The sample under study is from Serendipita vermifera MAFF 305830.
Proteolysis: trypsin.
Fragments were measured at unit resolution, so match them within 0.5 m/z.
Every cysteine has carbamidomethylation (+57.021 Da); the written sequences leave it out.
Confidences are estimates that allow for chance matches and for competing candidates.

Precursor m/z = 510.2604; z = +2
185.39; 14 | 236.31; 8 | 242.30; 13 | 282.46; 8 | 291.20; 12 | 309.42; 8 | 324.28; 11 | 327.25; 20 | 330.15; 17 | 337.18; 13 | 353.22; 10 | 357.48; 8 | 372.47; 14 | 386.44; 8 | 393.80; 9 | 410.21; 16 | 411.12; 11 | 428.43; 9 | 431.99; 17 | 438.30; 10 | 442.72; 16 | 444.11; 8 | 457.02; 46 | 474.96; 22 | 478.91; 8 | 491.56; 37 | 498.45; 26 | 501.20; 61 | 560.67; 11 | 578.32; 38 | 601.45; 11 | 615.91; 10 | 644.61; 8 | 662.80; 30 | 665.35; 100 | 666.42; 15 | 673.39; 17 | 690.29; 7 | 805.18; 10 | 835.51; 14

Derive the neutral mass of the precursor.
Multiplying (m/z − 1.00728) by 2 gives a neutral mass of 1018.506 Da.

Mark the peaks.
- b2, 185.39
- b3, 242.30
- a4, 327.25
- y5, 491.56
- precursor-H2O(2+), 501.20
- y6, 578.32
- y7, 665.35
- y7 13C, 666.42
- y9, 835.51

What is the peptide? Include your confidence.
SPGLSSASSAR - very strong, 99%